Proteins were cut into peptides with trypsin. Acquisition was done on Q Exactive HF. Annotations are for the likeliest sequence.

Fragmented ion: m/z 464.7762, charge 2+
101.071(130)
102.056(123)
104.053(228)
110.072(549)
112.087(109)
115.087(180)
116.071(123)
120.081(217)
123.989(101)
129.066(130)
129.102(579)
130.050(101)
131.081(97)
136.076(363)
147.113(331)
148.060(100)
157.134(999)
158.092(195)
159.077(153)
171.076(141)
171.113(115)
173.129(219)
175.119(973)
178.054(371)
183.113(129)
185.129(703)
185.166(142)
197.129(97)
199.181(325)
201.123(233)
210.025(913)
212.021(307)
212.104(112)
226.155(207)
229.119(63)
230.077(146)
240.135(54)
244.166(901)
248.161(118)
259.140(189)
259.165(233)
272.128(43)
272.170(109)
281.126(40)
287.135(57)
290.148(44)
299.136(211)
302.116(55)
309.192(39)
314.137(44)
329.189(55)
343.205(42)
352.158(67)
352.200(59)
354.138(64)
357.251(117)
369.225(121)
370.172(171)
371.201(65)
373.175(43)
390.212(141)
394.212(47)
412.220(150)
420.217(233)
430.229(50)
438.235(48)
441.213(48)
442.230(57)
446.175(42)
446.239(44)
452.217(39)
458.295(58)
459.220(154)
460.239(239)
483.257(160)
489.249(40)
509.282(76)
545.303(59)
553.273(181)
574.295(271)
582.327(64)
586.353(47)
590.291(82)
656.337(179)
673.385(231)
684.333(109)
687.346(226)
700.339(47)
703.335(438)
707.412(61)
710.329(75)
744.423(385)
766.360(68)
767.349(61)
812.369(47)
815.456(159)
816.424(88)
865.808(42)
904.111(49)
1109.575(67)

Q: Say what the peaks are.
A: 129.102 y1-H2O, 147.113 y1, 157.134 a2, 185.129 b2, 226.155 y2-H2O, 244.166 y2, 287.135 int. AASG, 357.251 y3, 458.295 y4, 586.353 y6, 673.385 y7, 744.423 y8, 815.456 y9

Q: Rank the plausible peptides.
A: LAASGATLPK, 99%

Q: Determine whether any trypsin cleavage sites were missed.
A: Count: 0.

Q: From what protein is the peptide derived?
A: Ubiquitin carboxyl-terminal hydrolase 7 (Usp7, Q6A4J8), residues 670 to 679.